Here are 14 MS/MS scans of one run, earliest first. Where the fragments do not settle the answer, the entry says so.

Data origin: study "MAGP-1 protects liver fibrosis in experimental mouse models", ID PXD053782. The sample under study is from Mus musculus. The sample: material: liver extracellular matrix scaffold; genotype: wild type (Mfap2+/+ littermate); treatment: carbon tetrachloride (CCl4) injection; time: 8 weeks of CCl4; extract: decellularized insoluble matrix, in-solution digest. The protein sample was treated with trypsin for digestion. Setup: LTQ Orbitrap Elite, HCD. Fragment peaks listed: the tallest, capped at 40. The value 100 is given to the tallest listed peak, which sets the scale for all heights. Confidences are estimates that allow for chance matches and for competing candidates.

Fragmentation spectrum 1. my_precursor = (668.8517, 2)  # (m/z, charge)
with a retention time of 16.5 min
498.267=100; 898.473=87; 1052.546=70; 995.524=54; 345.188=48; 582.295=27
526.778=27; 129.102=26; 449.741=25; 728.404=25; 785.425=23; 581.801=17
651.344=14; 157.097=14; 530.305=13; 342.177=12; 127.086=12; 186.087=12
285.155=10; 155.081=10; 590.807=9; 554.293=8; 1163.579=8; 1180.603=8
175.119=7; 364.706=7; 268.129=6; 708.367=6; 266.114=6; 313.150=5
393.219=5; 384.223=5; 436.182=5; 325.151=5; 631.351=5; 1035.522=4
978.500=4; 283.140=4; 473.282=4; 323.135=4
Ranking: {"GVQGPP[Oxidation]GPTGKP[Oxidation]GR": 0.75, "something else": 0.25}
Fragment assignments: [(498.267, "y10^2+"), (898.473, "y9"), (1052.546, "y11"), (995.524, "y10"), (345.188, "y3"), (582.295, "y12-NH3^2+"), (526.778, "y11^2+"), (129.102, "a2"), (449.741, "y9^2+"), (728.404, "y7"), (785.425, "y8"), (581.801, "b13^2+"), (157.097, "b2"), (530.305, "y5"), (342.177, "b4"), (127.086, "GP-CO internal"), (186.087, "QG internal"), (285.155, "b3"), (155.081, "GP internal"), (590.807, "y12^2+"), (554.293, "P[Oxidation]GPTGK internal"), (1163.579, "y12-NH3"), (1180.603, "y12"), (175.119, "y1"), (364.706, "y7^2+"), (268.129, "b3-NH3"), (313.150, "GPTG internal"), (393.219, "y8^2+"), (384.223, "PTGK internal"), (325.151, "b4-NH3"), (631.351, "y6"), (1035.522, "y11-NH3"), (978.500, "y10-NH3"), (283.140, "QGP internal"), (473.282, "y4")]

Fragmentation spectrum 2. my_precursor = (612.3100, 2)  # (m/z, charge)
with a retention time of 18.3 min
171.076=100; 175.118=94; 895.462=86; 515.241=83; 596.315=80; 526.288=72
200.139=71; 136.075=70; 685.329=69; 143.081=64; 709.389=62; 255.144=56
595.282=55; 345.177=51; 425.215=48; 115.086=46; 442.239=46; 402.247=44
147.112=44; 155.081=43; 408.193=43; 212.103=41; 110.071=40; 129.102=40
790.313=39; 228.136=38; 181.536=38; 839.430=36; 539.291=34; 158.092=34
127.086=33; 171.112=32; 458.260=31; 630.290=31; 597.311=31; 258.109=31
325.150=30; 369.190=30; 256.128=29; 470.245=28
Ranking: {"GDRGEIGPP[Oxidation]GPR": 0.70, "something else": 0.30}
Fragment assignments: [(175.118, "y1"), (895.462, "y9"), (596.315, "y6"), (526.288, "y10^2+"), (685.329, "b7"), (709.389, "y7"), (255.144, "y2-NH3"), (425.215, "y4-NH3"), (442.239, "y4"), (539.291, "y5"), (158.092, "y1-NH3"), (325.150, "GPP[Oxidation]G internal")]

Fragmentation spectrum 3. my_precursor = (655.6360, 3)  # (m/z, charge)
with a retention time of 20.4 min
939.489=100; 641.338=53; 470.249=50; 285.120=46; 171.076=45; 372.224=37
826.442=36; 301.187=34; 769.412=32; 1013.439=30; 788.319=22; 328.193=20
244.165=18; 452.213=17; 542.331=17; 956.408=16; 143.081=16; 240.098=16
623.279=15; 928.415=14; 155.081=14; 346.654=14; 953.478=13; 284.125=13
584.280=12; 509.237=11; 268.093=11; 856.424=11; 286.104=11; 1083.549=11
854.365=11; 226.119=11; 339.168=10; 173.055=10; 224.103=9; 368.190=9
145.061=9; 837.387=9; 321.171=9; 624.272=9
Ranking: {"DGP[Oxidation]P[Oxidation]GPAGNSGSP[Oxidation]GNP[Oxidation]GIAGPK": 0.65, "something else": 0.35}
Fragment assignments: [(939.489, "y10"), (470.249, "y10^2+"), (285.120, "P[Oxidation]GN internal"), (171.076, "GP[Oxidation] internal"), (372.224, "y4"), (826.442, "y9"), (301.187, "y3"), (328.193, "y7^2+"), (244.165, "y2"), (452.213, "P[Oxidation]P[Oxidation]GPA internal"), (542.331, "y6"), (143.081, "GP[Oxidation]-CO internal"), (155.081, "GP internal"), (284.125, "GP[Oxidation]P[Oxidation] internal"), (509.237, "P[Oxidation]P[Oxidation]GPAG internal"), (268.093, "b3-H2O"), (286.104, "b3"), (1083.549, "y12"), (226.119, "GPA internal"), (339.168, "P[Oxidation]GPA internal"), (173.055, "b2"), (145.061, "a2")]

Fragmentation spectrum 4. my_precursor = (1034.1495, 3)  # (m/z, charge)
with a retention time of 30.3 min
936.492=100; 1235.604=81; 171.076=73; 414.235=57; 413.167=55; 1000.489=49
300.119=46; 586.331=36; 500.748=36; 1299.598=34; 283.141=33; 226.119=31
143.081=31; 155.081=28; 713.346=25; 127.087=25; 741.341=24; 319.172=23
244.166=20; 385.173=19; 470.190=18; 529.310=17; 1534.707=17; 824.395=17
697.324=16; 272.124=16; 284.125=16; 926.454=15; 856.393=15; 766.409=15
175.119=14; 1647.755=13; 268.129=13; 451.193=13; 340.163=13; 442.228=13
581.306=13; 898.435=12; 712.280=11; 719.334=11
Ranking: {"GPQGLQGQQGGVGPAGP[Oxidation]P[Oxidation]GEP[Oxidation]GEP[Oxidation]GPM[Oxidation]GPIGSR": 0.15, "GPQGLQGQQGGVGPAGP[Oxidation]P[Oxidation]GEP[Oxidation]GEP[Oxidation]GP[Oxidation]MGPIGSR": 0.15, "something else": 0.70}
Fragment assignments (best match): [(936.492, "y10-CH4SO"), (1235.604, "y13-CH4SO"), (413.167, "P[Oxidation]P[Oxidation]GE internal"), (1000.489, "y10"), (300.119, "P[Oxidation]GE internal"), (586.331, "y6"), (500.748, "y10^2+"), (1299.598, "y13"), (283.141, "b3"), (226.119, "GPA internal"), (155.081, "b2"), (127.087, "a2"), (319.172, "y3"), (470.190, "P[Oxidation]GEP[Oxidation]G internal"), (529.310, "y5"), (1534.707, "y16-CH4SO"), (284.125, "GP[Oxidation]P[Oxidation] internal"), (175.119, "y1"), (1647.755, "y17-CH4SO"), (268.129, "P[Oxidation]GP internal"), (340.163, "b4"), (581.306, "b6")]

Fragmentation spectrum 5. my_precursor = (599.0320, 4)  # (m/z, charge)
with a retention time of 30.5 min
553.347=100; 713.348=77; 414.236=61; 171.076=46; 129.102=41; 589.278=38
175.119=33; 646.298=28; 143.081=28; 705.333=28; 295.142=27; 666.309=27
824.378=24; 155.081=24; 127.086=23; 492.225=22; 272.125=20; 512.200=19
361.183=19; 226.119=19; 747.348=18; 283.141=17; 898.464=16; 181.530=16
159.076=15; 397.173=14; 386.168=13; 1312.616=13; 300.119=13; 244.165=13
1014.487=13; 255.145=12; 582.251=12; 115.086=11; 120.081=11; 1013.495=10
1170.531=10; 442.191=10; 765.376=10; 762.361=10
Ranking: {"TGP[Oxidation]P[Oxidation]GP[Oxidation]P[Oxidation]GVVGPQGPTGETGPMGER": 0.35, "something else": 0.65}
Fragment assignments: [(589.278, "y5"), (175.119, "y1"), (646.298, "y6"), (295.142, "y5^2+"), (824.378, "b9"), (492.225, "y4"), (272.125, "b3"), (361.183, "y3"), (747.348, "y7"), (283.141, "GPQ internal"), (159.076, "b2"), (397.173, "P[Oxidation]P[Oxidation]GP[Oxidation] internal"), (1170.531, "y12-H2O"), (442.191, "b5")]

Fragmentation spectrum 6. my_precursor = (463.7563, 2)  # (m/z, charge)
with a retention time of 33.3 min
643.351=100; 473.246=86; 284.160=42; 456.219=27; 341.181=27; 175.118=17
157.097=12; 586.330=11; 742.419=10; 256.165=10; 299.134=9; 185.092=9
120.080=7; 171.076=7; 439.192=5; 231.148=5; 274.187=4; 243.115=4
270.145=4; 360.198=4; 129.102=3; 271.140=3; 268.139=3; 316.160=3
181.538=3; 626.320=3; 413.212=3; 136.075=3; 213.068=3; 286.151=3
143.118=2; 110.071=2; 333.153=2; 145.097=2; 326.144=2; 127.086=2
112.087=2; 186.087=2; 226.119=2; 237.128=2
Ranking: unknown

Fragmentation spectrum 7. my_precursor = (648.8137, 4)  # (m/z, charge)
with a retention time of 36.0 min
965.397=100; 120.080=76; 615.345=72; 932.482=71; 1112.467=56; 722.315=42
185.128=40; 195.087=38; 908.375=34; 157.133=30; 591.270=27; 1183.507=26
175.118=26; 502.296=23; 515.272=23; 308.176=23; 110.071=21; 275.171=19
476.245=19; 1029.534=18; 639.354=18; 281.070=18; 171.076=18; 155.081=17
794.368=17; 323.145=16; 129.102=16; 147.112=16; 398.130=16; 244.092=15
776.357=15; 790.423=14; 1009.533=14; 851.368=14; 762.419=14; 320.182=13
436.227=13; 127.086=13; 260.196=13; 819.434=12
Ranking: {"GNDGAVGAAGP[Oxidation]P[Oxidation]GPTGPTGPP[Oxidation]GFP[Oxidation]GAVGAK": 0.10, "GNDGAVGAAGPP[Oxidation]GP[Oxidation]TGPTGPP[Oxidation]GFP[Oxidation]GAVGAK": 0.10, "GNDGAVGAAGPP[Oxidation]GPTGP[Oxidation]TGPP[Oxidation]GFP[Oxidation]GAVGAK": 0.10, "something else": 0.70}
Fragment assignments (best match): [(120.080, "immonium F"), (615.345, "y7"), (932.482, "y10"), (502.296, "y6"), (515.272, "y11^2+"), (308.176, "y7^2+"), (275.171, "y3"), (1029.534, "y11"), (129.102, "y1-H2O"), (147.112, "y1"), (398.130, "b5-NH3"), (244.092, "DGA internal"), (762.419, "y8"), (819.434, "y9")]

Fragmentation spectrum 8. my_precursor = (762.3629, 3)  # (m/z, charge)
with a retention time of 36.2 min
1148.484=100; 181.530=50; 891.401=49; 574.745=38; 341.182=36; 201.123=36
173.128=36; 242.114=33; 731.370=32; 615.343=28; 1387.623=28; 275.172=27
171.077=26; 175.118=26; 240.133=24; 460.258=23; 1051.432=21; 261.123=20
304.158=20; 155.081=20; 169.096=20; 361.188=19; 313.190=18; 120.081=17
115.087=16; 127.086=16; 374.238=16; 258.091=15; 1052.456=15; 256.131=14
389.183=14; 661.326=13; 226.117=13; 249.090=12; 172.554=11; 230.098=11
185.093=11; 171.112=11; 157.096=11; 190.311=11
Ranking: {"TVGTVPSPGTPAAPC[Carbamidomethyl]C[Carbamidomethyl]GQLEER at M+1": 0.90}
Theoretical neutral mass: 2283.0624 Da; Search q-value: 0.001
Fragment assignments: [(1148.484, "y9"), (891.401, "y7"), (574.745, "y9^2+"), (341.182, "b4-H2O"), (201.123, "b2"), (173.128, "a2"), (242.114, "SPG internal"), (731.370, "y6"), (1387.623, "y12"), (175.118, "y1"), (240.133, "b3-H2O"), (1051.432, "y8"), (304.158, "y2"), (155.081, "PG internal"), (169.096, "PA internal"), (127.086, "PG-CO internal"), (258.091, "PC[Carbamidomethyl] internal"), (256.131, "PGT internal"), (230.098, "PC[Carbamidomethyl]-CO internal"), (185.093, "PS internal"), (157.096, "VG internal")]

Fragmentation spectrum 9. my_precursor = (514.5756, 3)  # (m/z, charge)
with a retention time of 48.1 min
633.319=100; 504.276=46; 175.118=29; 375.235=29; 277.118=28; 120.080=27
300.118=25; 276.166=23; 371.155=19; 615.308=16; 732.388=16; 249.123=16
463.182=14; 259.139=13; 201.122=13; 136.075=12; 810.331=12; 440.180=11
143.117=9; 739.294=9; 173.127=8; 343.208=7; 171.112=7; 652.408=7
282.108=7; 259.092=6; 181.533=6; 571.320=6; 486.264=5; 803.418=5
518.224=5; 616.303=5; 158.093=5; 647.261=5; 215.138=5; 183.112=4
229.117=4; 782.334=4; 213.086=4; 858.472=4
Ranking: {"FEYPSDAVEEVTR": 0.99}
Theoretical neutral mass: 1540.7046 Da; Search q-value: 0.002; Termini: one end was not made by the enzyme
Fragment assignments: [(633.319, "y5"), (504.276, "y4"), (175.118, "y1"), (375.235, "y3"), (277.118, "b2"), (120.080, "immonium F"), (300.118, "PSD internal"), (276.166, "y2"), (371.155, "PSDA internal"), (615.308, "y5-H2O"), (732.388, "y6"), (249.123, "a2"), (463.182, "YPSD internal"), (259.139, "y2-NH3"), (201.122, "VT internal"), (136.075, "immonium Y"), (810.331, "b7"), (440.180, "b3"), (143.117, "AV-CO internal"), (739.294, "b6"), (173.127, "VT-CO internal"), (171.112, "AV internal"), (282.108, "PSD-H2O internal"), (259.092, "EE internal"), (486.264, "y4-H2O"), (803.418, "y7"), (158.093, "y1-NH3"), (183.112, "VT-H2O internal"), (229.117, "VE internal"), (782.334, "a7")]

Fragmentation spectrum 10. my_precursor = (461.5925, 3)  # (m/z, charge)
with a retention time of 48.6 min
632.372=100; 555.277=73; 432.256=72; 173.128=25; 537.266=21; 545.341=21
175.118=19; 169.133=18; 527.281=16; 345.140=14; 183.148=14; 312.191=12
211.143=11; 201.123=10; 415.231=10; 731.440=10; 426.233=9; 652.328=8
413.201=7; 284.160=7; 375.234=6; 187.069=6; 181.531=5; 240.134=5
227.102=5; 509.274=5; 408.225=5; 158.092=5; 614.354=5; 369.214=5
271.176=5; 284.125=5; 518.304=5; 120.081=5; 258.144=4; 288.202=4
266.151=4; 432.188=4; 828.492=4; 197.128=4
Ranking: {"PLTGGEPVSLGSLR": 0.99}
Theoretical neutral mass: 1381.7565 Da; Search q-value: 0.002
Fragment assignments: [(632.372, "y6"), (555.277, "b6"), (432.256, "y4"), (173.128, "SL-CO internal"), (537.266, "b6-H2O"), (545.341, "y5"), (175.118, "y1"), (169.133, "PV-CO internal"), (527.281, "y11-H2O^2+"), (345.140, "TGGE internal"), (183.148, "a2"), (312.191, "b3"), (211.143, "b2"), (201.123, "SL internal"), (415.231, "y4-NH3"), (731.440, "y7"), (426.233, "b5"), (652.328, "b7"), (413.201, "EPVS internal"), (284.160, "PVS internal"), (375.234, "y3"), (187.069, "GE internal"), (240.134, "SLG-H2O internal"), (227.102, "EP internal"), (408.225, "b5-H2O"), (158.092, "y1-NH3"), (614.354, "y6-H2O"), (369.214, "b4"), (271.176, "y2-NH3"), (284.125, "GEP internal"), (258.144, "SLG internal"), (288.202, "y2"), (266.151, "PVS-H2O internal"), (828.492, "y8"), (197.128, "PV internal")]

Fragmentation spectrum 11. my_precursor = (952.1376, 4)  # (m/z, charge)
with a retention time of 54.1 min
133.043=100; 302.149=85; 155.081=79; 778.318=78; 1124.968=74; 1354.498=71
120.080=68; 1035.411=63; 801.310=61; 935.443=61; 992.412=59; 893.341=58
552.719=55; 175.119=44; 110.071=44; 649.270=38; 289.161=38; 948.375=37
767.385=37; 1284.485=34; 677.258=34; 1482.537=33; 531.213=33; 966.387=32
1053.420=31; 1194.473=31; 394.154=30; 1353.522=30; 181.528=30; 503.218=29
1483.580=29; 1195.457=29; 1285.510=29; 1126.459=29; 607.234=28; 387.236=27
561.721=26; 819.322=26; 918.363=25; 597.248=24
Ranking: {"C[Pyro-carbamidomethyl]IHHGGSSFSC[Carbamidomethyl]AC[Carbamidomethyl]LPGFIGTGHQC[Carbamidomethyl]SDVDEC[Carbamidomethyl]AENR": 0.70, "something else": 0.30}
Fragment assignments: [(133.043, "immonium C(cam)"), (302.149, "PGF internal"), (155.081, "PG internal"), (778.318, "y6"), (1124.968, "y20^2+"), (1354.498, "y11"), (120.080, "immonium F"), (1035.411, "b10-H2O"), (801.310, "b8-H2O"), (992.412, "y8"), (893.341, "y7"), (175.119, "y1"), (110.071, "immonium H"), (649.270, "y5"), (289.161, "y2"), (948.375, "b9-H2O"), (1284.485, "b12"), (531.213, "b4"), (966.387, "b9"), (1053.420, "b10"), (1194.473, "y10"), (394.154, "b3"), (503.218, "a4"), (607.234, "b11^2+"), (819.322, "b8")]

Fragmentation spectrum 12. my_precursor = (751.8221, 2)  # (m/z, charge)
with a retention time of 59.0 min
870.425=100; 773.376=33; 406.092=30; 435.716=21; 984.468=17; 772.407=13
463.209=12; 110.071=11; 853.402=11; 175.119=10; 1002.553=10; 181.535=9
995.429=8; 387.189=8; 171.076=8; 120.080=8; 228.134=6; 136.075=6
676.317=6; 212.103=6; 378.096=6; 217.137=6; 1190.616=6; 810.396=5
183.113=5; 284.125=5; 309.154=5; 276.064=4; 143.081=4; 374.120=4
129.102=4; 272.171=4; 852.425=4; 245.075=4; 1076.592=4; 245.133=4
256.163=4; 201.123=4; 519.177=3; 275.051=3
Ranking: {"C[Pyro-carbamidomethyl]MMLNPPNVC[Carbamidomethyl]QR": 0.75, "something else": 0.25}
Fragment assignments: [(870.425, "y7"), (773.376, "y6"), (406.092, "b3"), (435.716, "y7^2+"), (984.468, "y8"), (463.209, "y3"), (853.402, "y7-NH3"), (175.119, "y1"), (387.189, "y6^2+"), (228.134, "LN internal"), (676.317, "y5"), (212.103, "NP internal"), (378.096, "a3"), (217.137, "ML-CO internal"), (309.154, "NPP internal"), (245.133, "ML internal"), (519.177, "b4"), (275.051, "b2")]

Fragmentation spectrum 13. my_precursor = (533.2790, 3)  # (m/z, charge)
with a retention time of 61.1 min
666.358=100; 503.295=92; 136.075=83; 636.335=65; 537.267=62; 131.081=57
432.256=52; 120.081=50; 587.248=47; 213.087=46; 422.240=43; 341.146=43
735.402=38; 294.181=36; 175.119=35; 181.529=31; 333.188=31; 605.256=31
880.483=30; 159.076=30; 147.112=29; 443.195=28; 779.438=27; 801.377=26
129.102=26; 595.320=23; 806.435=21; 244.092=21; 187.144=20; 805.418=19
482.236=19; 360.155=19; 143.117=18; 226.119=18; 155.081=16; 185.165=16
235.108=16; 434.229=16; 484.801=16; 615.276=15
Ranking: {"PGADYTITLYAVTGR": 0.99}
Theoretical neutral mass: 1596.8148 Da; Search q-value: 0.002
Fragment assignments: [(666.358, "y6"), (503.295, "y5"), (136.075, "immonium Y"), (131.081, "TG-CO internal"), (432.256, "y4"), (587.248, "b6-H2O"), (341.146, "b4"), (175.119, "y1"), (333.188, "y3"), (605.256, "b6"), (880.483, "y8"), (159.076, "TG internal"), (779.438, "y7"), (801.377, "b8-H2O"), (244.092, "GAD internal"), (226.119, "b3"), (155.081, "b2"), (235.108, "YA internal")]

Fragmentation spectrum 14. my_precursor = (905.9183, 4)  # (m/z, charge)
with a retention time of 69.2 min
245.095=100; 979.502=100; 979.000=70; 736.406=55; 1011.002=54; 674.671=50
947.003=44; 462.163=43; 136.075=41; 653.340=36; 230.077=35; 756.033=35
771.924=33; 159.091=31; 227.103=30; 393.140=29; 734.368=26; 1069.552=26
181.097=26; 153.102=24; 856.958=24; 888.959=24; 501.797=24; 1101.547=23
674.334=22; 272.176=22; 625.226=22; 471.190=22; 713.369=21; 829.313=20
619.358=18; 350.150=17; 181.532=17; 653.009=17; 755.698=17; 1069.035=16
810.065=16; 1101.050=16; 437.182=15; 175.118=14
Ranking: {"NDYSYWLSTPEPM[Oxidation]PM[Oxidation]SM[Oxidation]APISGDNIRPFISR": 0.10, "NDYSYWLSTPEPM[Oxidation]P[Oxidation]MSM[Oxidation]APISGDNIRPFISR": 0.05, "NDYSYWLSTPEP[Oxidation]MPM[Oxidation]SM[Oxidation]APISGDNIRPFISR": 0.05, "NDYSYWLSTP[Oxidation]EPMPM[Oxidation]SM[Oxidation]APISGDNIRPFISR": 0.05, "something else": 0.75}
Fragment assignments (best match): [(979.502, "y18-CH4SO^2+ iso1"), (979.000, "y18-CH4SO^2+"), (736.406, "y13^2+"), (1011.002, "y18^2+"), (674.671, "y18^3+ iso1"), (462.163, "b4-H2O"), (136.075, "immonium Y"), (230.077, "b2"), (756.033, "y20^3+ iso1"), (771.924, "y14^2+"), (159.091, "immonium W"), (393.140, "b3"), (856.958, "y16-CH4SO^2+"), (888.959, "y16^2+"), (501.797, "y8^2+"), (674.334, "y18^3+"), (625.226, "b5-H2O"), (471.190, "PEPM[Oxidation] internal"), (829.313, "b6"), (619.358, "y5"), (755.698, "y20^3+"), (437.182, "SYW internal"), (175.118, "y1")]